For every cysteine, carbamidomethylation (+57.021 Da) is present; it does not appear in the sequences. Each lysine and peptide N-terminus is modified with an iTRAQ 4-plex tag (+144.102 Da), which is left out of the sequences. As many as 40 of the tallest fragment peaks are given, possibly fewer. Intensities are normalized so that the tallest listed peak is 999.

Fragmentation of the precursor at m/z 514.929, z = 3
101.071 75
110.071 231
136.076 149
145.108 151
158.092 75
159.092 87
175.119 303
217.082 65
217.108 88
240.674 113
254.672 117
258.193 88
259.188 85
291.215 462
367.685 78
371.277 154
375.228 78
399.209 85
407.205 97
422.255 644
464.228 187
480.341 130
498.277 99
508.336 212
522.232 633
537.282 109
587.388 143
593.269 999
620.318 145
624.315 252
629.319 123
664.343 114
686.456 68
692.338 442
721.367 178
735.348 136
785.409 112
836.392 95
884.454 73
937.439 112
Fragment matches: y1 at 291.215; y2 at 422.255; y3 at 537.282; y4 at 624.315; b2 at 407.205; b3 at 522.232; b4 at 593.269; b5 at 692.338; y5-NH3 at 735.348; y5-H2O++ at 367.685; a5 at 664.343; immonium Q at 101.071; cleaved tag at 145.108
Proposed sequence: FDDAVVQSDMK (99%)
PTMs: only the fixed ones; Molecular formula: C61[13C]6H107N15[15N]2O22S; Calculated mass: 1541.7639 Da; From protein: Heat shock cognate 71 kDa protein (Hspa8, P63017); Protein positions: 78-88; Order taken from the database: F1-D2, V6-Q7

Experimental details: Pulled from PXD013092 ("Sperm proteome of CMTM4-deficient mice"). Sample species: Mus musculus. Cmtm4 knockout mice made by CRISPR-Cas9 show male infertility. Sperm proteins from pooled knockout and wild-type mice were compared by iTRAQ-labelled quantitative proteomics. Sample details: material: sperm; itraq mix: Cmtm4 knockout and wild type. Digested with trypsin. Mass spectrometer: Q Exactive.